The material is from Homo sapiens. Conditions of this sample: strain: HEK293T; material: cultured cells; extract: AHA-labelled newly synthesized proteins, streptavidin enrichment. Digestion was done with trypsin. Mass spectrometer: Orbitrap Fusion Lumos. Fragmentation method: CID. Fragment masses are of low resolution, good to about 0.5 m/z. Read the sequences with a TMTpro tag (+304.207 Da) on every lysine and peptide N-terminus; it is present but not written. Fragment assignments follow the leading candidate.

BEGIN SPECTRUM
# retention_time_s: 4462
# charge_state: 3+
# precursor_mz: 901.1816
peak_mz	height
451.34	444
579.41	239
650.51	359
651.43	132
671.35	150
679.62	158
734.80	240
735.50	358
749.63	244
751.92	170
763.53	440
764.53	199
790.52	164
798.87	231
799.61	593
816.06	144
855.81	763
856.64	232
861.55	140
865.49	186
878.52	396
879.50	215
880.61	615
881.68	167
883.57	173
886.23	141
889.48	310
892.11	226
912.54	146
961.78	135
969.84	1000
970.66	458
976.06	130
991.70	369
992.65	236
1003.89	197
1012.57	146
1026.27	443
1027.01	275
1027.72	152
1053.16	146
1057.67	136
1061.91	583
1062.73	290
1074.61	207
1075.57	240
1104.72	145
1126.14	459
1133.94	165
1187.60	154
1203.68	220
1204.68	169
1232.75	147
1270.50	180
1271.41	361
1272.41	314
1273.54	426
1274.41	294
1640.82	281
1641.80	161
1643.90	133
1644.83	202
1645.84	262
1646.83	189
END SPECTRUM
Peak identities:
y1	451.34
y2	579.41
y3	650.51
y3 M+1	651.43
b11²⁺	671.35
b12²⁺	735.50
y4	763.53
y4 M+1	764.53
b5	790.52
b13²⁺	799.61
b14²⁺	855.81
b6	861.55
y5	878.52
y5 M+1	879.50
y13-H2O²⁺	883.57
b16²⁺	969.84
y6	991.70
y6 M+1	992.65
y17²⁺	1027.72
b18-H2O²⁺	1053.16
b18²⁺	1061.91
b9	1074.61
y7	1104.72
b19²⁺	1126.14
y19²⁺	1133.94
b10	1203.68
b10 M+1	1204.68
y8	1232.75
Likeliest peptide: MVLAAAGGVEHQ(+0.98)QLLDLAQK
Reliability: 0.45
Also possible: MVLAAAGGVEHQQLLDLAQK selected as M+1, 0.05; anything else, 0.50
Observed mass: 2700.523 Da